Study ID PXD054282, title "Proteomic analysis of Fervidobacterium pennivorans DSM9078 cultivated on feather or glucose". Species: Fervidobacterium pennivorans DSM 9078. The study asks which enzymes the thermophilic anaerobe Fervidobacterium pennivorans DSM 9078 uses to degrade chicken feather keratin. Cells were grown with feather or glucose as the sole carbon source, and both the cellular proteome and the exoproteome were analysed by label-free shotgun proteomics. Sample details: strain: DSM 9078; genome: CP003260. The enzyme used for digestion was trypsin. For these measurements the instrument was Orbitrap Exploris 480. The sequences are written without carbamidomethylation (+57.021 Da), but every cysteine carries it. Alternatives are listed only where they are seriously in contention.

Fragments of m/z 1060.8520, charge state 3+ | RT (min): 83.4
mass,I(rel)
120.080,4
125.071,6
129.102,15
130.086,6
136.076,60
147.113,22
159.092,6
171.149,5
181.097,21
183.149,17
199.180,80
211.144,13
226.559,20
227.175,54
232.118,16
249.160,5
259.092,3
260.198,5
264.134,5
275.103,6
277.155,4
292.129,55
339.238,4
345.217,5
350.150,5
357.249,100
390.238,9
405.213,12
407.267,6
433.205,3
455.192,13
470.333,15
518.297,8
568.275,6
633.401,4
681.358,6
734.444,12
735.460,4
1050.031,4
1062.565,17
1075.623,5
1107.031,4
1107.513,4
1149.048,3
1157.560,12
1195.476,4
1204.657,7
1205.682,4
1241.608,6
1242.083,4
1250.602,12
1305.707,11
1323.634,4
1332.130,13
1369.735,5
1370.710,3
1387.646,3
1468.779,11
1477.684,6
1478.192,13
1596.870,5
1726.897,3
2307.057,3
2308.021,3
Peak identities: 147.113 [y_1+] | 260.198 [y_2+] | 357.249 [y_3+] | 470.333 [y_4+] | 633.401 [y_5+] | 734.444 [y_6+] | 1075.623 [y_9+] | 1204.657 [y_10+] | 1305.707 [y_11+] | 1468.779 [y_12+] | 1596.870 [y_13+] | 1107.031 [y_18++] | 1157.560 [y_19++] | 1250.602 [y_20++] | 1332.130 [y_21++] | 1477.684 [y_23++] | 227.175 [b_2+] | 390.238 [b_3+] | 518.297 [b_4+] | 681.358 [b_5+] | 129.102 [y_1-H2O+] | 130.086 [y_1-NH3+] | 339.238 [y_3-H2O+] | 1149.048 [y_19-NH3++] | 1241.608 [y_20-H2O++] | 1242.083 [y_20-NH3++] | 1323.634 [y_21-NH3++] | 1387.646 [y_22-NH3++] | 199.180 [a_2+] | 183.149 [IP-CO internal] | 211.144 [IP internal] | 249.160 [IY-CO internal] | 259.092 [EE internal] | 264.134 [YQ-CO internal] | 277.155 [IY internal] | 292.129 [YQ internal] | 350.150 [YW internal] | 405.213 [IYQ internal] | 455.192 [YQY internal] | 568.275 [IYQY internal] | 136.076 [Y immonium] | 159.092 [W immonium] | 1478.192 [y_23++ isotope]
Likeliest peptide: IIYQYWTDENEEKYTENNITYIPIK
Confidence: almost certain
Modifications: none; Chemical formula: C147H214N32O47; Calculated monoisotopic mass: 3179.5339 Da; Mass error: +0.1 ppm; From protein: Glycosyl transferase group 1 (Ferpe_1110, H9UCG9); Protein positions: 30-54; Protein's organism: Fervidobacterium pennivorans